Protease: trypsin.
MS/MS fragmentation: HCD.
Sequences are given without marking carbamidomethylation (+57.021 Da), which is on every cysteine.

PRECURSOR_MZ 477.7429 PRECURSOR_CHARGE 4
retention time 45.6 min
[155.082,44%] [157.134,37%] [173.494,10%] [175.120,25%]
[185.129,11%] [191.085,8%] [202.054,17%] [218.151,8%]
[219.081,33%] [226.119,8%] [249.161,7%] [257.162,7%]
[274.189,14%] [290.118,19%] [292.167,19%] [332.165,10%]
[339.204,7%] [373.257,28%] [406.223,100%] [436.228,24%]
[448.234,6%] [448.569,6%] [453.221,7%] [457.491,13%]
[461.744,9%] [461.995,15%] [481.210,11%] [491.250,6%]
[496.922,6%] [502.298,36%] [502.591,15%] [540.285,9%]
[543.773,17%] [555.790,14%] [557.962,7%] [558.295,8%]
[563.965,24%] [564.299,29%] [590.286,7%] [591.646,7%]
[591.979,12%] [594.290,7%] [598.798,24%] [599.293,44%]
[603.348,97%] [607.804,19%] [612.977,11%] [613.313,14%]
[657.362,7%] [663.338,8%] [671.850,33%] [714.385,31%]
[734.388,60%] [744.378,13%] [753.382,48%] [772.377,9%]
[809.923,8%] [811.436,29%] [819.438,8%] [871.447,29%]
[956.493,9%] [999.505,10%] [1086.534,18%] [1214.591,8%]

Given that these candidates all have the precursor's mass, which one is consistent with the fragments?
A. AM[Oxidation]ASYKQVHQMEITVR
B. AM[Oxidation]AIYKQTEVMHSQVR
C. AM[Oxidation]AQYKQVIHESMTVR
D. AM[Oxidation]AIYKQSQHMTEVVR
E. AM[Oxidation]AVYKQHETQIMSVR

Option D.

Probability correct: 99%
Peak assignments: b2-CH4SO 155.082; int AI-CO 157.134; y1 175.120; int AI 185.129; a2 191.085; b2 219.081; b3-CH4SO 226.119; y2-NH3 257.162; y2 274.189; b3 290.118; int YK 292.167; int M[Oxidation]AI 332.165; b4-CH4SO 339.204; y3 373.257; y7^2+ 436.228; y11^3+ 448.234; y11^3+ 13C 448.569; p-CH4SO^4+ 461.744; p-CH4SO^4+ 13C 461.995; y8-H2O^2+ 491.250; y4 502.298; y12^3+ 502.591; y13^3+ 540.285; y9^2+ 543.773; y14^3+ 563.965; y14^3+ 13C 564.299; y10-H2O^2+ 598.798; y10-NH3^2+ 599.293; y5 603.348; y10^2+ 607.804; y15^3+ 612.977; y15^3+ 13C 613.313; y11-NH3^2+ 663.338; y11^2+ 671.850; y6 734.388; y12-H2O^2+ 744.378; y12^2+ 753.382; y13^2+ 809.923; y7 871.447; y8 999.505; y9 1086.534; y10 1214.591